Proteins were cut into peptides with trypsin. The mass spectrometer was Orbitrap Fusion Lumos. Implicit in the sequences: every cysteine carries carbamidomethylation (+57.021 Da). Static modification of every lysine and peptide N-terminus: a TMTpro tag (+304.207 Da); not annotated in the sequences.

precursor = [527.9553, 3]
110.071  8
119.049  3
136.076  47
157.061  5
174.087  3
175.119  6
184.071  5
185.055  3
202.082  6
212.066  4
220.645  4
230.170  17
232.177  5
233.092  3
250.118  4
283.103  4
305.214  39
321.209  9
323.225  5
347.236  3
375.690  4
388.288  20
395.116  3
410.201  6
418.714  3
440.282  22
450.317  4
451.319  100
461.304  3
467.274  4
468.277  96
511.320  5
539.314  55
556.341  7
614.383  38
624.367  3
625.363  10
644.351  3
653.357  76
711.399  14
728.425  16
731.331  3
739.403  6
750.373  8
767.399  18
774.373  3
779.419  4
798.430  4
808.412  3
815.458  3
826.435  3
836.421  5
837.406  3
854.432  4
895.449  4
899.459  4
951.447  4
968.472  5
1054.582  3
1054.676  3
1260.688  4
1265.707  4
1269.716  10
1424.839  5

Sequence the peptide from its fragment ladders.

Given a precursor m/z of 527.9553 and a charge of 3+, the neutral mass equals 1580.844 Da.

From the C-terminus, the y series, with water plus one proton (19.018) as its origin:
y1 451.319: +432.301 = K(+304.21)
y2 614.383: +163.064 = Y
y3 728.425: +114.042 = N
y4 815.458: +87.033 = S
From the end of the y ladder to the whole peptide (MH+): 766.39 = an unread stretch

b ladder as read from the N-terminus, with a proton (1.007) as the base:
b1 468.277: +467.270 = Y with the terminal +304.21
b2 539.314: +71.037 = A
b3 653.357: +114.043 = N
b4 767.399: +114.042 = N
b5 854.432: +87.033 = S
b6 968.472: +114.040 = N
Subtract the last b ion from the whole peptide (MH+, less water): 595.37 = a mass that would fit K(+304.21) + Y

Spectrum assigned to YANNSNYK (calc. 1580.844 Da).

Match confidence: secure
Fragment ions:
y1	451.319
y2	614.383
y3	728.425
y4	815.458
b1	468.277
b2	539.314
b3	653.357
b4	767.399
b5	854.432
b6	968.472
y3-NH3	711.399
y4-NH3	798.430
b4-NH3	750.373
b5-H2O	836.421
b5-NH3	837.406
b6-NH3	951.447
a1	440.282
a2	511.320
a3	625.363
a4	739.403
a5	826.435
NS-CO internal	174.087
NS-H2O internal	184.071
NS internal	202.082
imm. Y	136.076
intact tag	305.214